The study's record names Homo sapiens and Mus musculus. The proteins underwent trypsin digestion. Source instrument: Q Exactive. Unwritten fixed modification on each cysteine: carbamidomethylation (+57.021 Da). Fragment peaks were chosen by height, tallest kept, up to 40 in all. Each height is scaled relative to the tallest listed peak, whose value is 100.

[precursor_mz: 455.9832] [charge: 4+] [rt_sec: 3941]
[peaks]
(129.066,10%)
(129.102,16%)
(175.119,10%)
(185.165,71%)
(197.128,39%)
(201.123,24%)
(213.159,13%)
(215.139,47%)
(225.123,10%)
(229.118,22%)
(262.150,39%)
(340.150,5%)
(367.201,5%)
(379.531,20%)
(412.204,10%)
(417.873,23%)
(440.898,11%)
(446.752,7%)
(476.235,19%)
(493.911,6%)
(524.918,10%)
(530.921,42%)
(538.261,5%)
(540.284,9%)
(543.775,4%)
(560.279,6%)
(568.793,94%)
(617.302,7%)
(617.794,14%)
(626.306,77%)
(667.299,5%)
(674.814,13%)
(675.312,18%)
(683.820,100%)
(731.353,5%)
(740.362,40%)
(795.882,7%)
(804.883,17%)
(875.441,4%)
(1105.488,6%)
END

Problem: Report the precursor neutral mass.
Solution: Neutral mass: 1819.904 Da; formula: (m/z − 1.00728) × 4.

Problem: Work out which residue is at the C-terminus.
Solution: Arginine, symbol R.

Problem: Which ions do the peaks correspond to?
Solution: 175.119 y1, 262.150 y2, 538.261 y4, 667.299 y5, 412.204 y6²⁺, 476.235 y7²⁺, 540.284 y8²⁺, 568.793 y9²⁺, 379.531 y9³⁺, 626.306 y10²⁺, 417.873 y10³⁺, 683.820 y11²⁺, 740.362 y12²⁺, 493.911 y12³⁺, 804.883 y13²⁺, 213.159 b2, 560.279 y9-NH3²⁺, 617.302 y10-H2O²⁺, 617.794 y10-NH3²⁺, 674.814 y11-H2O²⁺, 675.312 y11-NH3²⁺, 731.353 y12-H2O²⁺, 795.882 y13-H2O²⁺, 185.165 a2, 201.123 internal VE-CO, 229.118 internal VE

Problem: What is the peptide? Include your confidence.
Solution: LVEIDN(+0.98)GKQREFESR 99%

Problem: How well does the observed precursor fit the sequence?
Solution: Compared with the calculated m/z (455.9839), the error amounts to -1.5 ppm.

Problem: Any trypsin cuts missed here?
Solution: Number missed: 2, directly after K8 and R10.

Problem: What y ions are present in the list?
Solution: y1, y2, y4, y5, y6, y7, y8, y9, y10, y11, y12 and y13.

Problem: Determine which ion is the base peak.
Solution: At m/z 683.820: y11²⁺, corresponding to the last 11 residues (DNGKQREFESR), charge 2+.